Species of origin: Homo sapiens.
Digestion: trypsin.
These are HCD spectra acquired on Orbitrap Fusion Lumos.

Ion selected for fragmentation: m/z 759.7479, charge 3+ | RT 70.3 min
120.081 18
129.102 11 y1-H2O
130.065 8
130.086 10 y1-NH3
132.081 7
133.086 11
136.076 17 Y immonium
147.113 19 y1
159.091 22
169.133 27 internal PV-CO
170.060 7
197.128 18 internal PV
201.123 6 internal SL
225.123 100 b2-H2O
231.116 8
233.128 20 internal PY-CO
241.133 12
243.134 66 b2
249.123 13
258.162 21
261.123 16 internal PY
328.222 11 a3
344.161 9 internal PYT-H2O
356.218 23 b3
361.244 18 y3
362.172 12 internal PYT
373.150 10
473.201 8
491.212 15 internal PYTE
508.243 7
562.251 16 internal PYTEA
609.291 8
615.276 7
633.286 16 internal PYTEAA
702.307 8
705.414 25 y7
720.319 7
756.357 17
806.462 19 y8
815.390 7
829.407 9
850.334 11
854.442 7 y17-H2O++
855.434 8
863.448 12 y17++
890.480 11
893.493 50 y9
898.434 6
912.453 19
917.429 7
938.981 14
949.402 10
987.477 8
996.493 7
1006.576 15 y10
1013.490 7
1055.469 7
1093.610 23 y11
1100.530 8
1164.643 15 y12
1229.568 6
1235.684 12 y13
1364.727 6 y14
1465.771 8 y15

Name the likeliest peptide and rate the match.
[+42.0106]-SLLPVPYTEAASLSTGSTVTIK (confident)

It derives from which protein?
Galectin-10 (CLC, Q05315), residues 2 to 23.

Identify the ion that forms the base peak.
Peak at m/z 225.123, assigned b2-H2O: the first 2 residues (SL), charge 1+ after loss of water.